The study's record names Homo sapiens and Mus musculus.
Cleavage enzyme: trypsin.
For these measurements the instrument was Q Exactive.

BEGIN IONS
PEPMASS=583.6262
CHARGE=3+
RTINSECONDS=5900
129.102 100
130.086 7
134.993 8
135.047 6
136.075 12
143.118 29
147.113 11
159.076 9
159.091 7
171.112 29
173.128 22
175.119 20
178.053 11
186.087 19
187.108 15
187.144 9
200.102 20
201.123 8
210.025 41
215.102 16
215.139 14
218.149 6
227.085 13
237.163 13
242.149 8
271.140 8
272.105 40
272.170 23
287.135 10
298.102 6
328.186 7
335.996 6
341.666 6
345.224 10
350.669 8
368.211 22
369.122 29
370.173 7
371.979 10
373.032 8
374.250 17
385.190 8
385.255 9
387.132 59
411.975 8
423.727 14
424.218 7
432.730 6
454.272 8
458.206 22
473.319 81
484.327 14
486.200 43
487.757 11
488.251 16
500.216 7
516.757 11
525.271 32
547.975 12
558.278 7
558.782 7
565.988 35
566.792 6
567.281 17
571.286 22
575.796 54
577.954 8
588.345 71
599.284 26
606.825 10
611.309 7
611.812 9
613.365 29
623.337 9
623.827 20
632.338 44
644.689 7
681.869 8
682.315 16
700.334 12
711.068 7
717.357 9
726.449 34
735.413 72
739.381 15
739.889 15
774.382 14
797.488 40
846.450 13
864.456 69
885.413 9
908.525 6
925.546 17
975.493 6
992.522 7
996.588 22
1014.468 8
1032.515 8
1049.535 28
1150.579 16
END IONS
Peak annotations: y1 +K = 147.113 | y2 +A = 218.149 | y3 +R = 374.250 | y4 +V = 473.319 | y4++ = 237.163 | y5 +D = 588.345 | y6 +F = 735.413 | y6++ = 368.211 | y7 +E = 864.456 | y7++ = 432.730 | y8 +Q = 992.522 | y9 +G = 1049.535 | y9++ = 525.271 | y10 +T = 1150.579 | y10++ = 575.796 | y11++ +L = 632.338 | y12++ +V = 681.869 | y13++ +D = 739.381 | b2 +C(pyrocam)K = 272.105 | b3 +D = 387.132 | b4 +V = 486.200 | b5 +L = 599.284 | b6 +T = 700.334 | b6++ = 350.669 | b8 +GQ = 885.413 | y1-H2O = 129.102 | y1-NH3 = 130.086 | y2-NH3 = 201.123 | y7-H2O = 846.450 | y7-H2O++ = 423.727 | y7-NH3++ = 424.218 | y8-NH3 = 975.493 | y8-H2O++ = 487.757 | y8-NH3++ = 488.251 | y9-NH3 = 1032.515 | y9-NH3++ = 516.757 | y10-H2O++ = 566.792 | y10-NH3++ = 567.281 | y11-H2O++ = 623.337 | y11-NH3++ = 623.827 | b3-H2O = 369.122 | b6-H2O = 682.315 | b6-H2O++ = 341.666 | b7-H2O++ = 370.173 | a4 = 458.206 | a5 = 571.286 | precursor-NH3+++ = 577.954 | internal-TG = 159.076 | internal-GQ = 186.087 | internal-DV-CO = 187.108 | internal-LT-CO = 187.144 | internal-DV = 215.102 | internal-LT = 215.139 | internal-TGQ = 287.135 | internal-DVL = 328.186 | y13++ M+1 = 739.889
Possible peptides:
  C(pyrocam)KDVLTGQEFDVRAK, probability 75%
  other, probability 25%